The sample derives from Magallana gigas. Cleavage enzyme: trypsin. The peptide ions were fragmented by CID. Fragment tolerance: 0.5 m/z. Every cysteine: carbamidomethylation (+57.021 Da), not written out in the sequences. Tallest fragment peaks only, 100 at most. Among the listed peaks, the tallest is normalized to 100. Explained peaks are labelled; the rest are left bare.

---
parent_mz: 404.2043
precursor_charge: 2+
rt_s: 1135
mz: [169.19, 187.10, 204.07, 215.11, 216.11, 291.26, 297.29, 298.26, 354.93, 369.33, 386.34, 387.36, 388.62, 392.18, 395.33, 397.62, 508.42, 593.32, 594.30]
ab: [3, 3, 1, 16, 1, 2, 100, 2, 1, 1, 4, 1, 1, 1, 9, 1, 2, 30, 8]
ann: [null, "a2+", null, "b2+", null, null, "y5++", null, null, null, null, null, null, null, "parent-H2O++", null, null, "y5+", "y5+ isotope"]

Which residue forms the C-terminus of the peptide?
Arginine, written R.

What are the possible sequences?
1. VDPGYTR [probable]